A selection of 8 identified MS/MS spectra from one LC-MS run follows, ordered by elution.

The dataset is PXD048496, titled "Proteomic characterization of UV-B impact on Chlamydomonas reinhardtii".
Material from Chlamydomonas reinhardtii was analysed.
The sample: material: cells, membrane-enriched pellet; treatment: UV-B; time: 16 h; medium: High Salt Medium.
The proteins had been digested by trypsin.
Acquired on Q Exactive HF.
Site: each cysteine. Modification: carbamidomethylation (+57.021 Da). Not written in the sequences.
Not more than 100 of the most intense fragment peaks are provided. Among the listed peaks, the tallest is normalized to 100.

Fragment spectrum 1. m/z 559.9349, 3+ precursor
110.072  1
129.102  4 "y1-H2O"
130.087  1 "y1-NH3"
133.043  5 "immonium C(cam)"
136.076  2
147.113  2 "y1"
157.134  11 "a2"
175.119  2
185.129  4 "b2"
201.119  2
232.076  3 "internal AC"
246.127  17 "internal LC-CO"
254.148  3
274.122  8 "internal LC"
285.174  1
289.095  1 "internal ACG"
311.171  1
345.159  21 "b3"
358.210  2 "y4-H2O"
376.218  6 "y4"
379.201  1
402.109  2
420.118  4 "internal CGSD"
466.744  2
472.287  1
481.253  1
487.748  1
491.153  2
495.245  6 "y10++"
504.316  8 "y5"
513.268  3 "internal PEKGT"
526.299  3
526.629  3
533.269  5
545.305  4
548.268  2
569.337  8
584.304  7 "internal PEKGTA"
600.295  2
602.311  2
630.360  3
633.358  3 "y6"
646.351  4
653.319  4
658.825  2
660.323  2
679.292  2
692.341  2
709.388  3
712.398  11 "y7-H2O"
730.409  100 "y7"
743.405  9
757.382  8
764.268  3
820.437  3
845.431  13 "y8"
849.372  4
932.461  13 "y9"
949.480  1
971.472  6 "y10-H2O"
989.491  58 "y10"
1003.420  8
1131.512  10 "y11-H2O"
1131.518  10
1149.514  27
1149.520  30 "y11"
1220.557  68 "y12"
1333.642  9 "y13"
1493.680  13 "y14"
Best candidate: ALCLACGSDPEKGTAK
Certainty: firm, 99%
Alternative assignments: n/a
Monoisotopic mass: 1676.7862 Da
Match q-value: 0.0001
Measured neutral mass: 1676.783 Da

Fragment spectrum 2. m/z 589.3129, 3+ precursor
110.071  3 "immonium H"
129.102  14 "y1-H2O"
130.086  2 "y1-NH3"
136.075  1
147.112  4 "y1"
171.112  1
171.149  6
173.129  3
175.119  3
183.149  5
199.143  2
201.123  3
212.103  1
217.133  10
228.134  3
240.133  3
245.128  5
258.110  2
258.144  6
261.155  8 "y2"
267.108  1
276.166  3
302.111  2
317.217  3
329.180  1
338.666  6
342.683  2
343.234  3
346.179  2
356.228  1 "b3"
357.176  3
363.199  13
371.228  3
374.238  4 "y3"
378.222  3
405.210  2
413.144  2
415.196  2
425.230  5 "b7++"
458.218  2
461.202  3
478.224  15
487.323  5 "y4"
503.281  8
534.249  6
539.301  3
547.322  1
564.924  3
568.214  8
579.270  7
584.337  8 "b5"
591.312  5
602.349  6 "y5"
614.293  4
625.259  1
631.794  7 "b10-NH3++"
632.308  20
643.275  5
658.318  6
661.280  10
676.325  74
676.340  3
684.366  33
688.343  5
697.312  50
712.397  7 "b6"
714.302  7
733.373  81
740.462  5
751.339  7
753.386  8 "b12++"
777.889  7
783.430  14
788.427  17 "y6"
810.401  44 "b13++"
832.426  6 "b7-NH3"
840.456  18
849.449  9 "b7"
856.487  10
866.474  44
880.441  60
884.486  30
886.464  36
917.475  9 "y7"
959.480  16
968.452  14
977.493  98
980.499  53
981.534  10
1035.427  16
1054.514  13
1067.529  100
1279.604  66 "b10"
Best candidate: KVQEVQHEWDLLNK
Certainty: firm, 99%
Alternative assignments: n/a
Monoisotopic mass: 1764.9159 Da
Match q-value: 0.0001
Measured neutral mass: 1764.917 Da

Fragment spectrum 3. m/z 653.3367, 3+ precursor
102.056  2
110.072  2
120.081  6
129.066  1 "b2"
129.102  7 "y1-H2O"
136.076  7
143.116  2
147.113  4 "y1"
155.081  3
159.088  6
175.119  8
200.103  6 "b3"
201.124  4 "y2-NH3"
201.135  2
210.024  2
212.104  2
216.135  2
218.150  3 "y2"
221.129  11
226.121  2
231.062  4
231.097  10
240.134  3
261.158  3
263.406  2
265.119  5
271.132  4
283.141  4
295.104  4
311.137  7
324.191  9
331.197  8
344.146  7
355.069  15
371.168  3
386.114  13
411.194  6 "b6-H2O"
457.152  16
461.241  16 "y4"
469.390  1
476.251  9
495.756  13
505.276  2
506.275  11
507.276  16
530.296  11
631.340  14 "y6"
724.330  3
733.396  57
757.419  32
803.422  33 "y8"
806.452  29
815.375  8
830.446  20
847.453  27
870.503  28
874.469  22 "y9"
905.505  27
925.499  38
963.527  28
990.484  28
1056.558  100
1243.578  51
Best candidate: GAAASAVGQATAQATAAVDQAK
Certainty: good, 90%
Alternative assignments: n/a
Monoisotopic mass: 1956.9865 Da
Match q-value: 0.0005
Measured neutral mass: 1956.988 Da

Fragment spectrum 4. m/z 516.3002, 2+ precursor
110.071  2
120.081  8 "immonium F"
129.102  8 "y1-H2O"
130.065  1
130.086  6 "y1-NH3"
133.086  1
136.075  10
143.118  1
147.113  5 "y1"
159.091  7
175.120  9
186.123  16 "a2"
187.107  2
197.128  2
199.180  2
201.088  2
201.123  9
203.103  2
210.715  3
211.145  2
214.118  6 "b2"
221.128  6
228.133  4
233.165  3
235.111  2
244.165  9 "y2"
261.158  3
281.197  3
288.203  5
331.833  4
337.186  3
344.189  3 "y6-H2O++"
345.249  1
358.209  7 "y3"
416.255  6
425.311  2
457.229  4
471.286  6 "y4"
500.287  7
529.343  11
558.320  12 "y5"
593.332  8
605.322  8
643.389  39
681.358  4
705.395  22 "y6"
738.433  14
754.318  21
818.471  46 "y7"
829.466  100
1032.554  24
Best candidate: NVLFSINPK
Certainty: firm, 99%
Alternative assignments: n/a
Monoisotopic mass: 1030.5811 Da
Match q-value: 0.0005
Measured neutral mass: 1030.586 Da

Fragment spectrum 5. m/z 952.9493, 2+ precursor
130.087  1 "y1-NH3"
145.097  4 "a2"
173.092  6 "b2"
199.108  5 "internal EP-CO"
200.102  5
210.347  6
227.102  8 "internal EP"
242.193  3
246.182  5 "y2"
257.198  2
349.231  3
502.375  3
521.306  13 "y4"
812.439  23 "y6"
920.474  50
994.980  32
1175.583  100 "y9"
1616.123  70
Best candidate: TAEPETTSEFYQFQVK
Certainty: good, 90%
Alternative assignments: n/a
Monoisotopic mass: 1903.8840 Da
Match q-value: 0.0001
Measured neutral mass: 1903.884 Da

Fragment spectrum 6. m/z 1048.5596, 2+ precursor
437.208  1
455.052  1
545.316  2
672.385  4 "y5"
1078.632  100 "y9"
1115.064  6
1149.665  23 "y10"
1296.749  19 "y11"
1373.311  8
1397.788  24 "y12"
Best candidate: EVIDNQTFAPPLVQLQQR
Certainty: good, 90%
Alternative assignments: n/a
Monoisotopic mass: 2095.1062 Da
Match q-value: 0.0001
Measured neutral mass: 2095.105 Da

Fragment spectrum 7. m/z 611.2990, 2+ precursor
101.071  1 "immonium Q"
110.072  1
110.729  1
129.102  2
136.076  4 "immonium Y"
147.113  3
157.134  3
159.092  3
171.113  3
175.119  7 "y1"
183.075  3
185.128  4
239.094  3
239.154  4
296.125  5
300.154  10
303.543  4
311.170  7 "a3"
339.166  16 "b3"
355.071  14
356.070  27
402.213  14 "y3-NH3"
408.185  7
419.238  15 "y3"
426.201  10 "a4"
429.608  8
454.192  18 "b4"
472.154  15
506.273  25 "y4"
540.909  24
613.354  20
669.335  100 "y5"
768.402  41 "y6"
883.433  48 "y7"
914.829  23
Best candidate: [-17.0265]-QNLDVYSPFR
Certainty: firm, 99%
Alternative assignments: n/a
Monoisotopic mass: 1220.5826 Da
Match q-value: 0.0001
Measured neutral mass: 1220.583 Da

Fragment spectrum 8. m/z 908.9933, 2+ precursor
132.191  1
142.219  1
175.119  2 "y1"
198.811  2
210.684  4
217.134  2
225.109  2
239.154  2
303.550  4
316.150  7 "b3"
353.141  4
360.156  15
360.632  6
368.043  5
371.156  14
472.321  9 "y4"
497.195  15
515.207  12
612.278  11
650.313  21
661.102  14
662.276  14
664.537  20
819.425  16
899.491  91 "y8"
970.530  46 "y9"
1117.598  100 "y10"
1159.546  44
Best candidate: TDVIGTLFAPTNDAIIR
Certainty: good, 90%
Alternative assignments: n/a
Monoisotopic mass: 1815.9731 Da
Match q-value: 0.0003
Measured neutral mass: 1815.972 Da